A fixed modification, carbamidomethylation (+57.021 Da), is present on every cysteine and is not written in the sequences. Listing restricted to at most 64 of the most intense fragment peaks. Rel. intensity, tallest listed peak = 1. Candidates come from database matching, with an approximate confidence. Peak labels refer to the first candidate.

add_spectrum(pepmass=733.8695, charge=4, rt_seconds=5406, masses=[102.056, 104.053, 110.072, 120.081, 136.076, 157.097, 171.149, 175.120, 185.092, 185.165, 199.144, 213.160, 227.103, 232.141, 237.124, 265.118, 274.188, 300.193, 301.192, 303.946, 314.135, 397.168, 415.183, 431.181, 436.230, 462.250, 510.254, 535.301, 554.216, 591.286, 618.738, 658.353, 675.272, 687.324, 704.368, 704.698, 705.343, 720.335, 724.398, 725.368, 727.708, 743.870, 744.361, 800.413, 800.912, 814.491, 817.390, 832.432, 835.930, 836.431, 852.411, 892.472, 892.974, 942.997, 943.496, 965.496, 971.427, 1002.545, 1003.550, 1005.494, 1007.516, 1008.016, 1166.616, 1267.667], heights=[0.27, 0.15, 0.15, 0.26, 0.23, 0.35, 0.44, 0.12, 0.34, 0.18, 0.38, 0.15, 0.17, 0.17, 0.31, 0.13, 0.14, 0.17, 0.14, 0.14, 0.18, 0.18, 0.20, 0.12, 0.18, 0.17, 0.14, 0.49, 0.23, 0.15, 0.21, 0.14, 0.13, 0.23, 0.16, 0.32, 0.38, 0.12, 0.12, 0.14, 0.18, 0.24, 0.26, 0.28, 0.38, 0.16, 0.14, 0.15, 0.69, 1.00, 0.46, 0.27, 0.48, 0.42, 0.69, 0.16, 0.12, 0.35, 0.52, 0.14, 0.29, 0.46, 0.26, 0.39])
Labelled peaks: 175.120: y1, 232.141: y2, 462.250: y4, 591.286: y5, 720.335: y6, 436.230: b4, 535.301: b5, 832.432: b8, 744.361: b7-NH3, 102.056: immonium E, 104.053: immonium M, 110.072: immonium H, 136.076: immonium Y
Suggested sequence: ANHLVPEAPTVLTHPLTYEEEEMVGR (highly likely)
Modified residues: none
Elemental formula: C129H202N34O42S
Error: +1.8 ppm
Share of listed intensity explained: 16%
Backbone bonds with an ion: 8 of 25
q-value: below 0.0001
Taxon: Mus musculus

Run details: The specimen is from Mus musculus. Experimental condition: genotype: wild type; health: healthy. Enzyme used for proteolysis: trypsin. Data were collected with HCD fragmentation on Q Exactive HF-X.